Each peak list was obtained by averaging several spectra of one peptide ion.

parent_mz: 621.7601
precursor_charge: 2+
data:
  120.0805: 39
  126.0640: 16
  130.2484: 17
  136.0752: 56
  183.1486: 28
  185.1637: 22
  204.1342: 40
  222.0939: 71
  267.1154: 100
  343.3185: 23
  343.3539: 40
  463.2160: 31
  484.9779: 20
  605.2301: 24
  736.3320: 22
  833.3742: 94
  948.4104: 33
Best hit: MYDPIC[Carbamidomethyl]GSDGK
Reliability: high, 99%
Modified residues: carbamidomethylation on C6; Theoretical neutral mass: 1241.5057 Da; Intensity explained: 59%; Bond coverage: 5 of 10; From protein: Serine protease inhibitor Kazal-type 9 (SPINK9, Q5DT21); Residues: 49-59; Protein's organism: Homo sapiens; Order not shown by the fragments: M1-Y2, I5-C6, G7-D9, G10-K11
Annotated peaks: 204.1342 y2+ +GK | 463.2160 y5+ +GSD | 736.3320 y7+ +IC[Carbamidomethyl] | 833.3742 y8+ +P | 948.4104 y9+ +D | 605.2301 y6-H2O+ | 267.1154 a2+ | 136.0752 Y immonium

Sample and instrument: Species of origin: Homo sapiens. Fragmentation: HCD.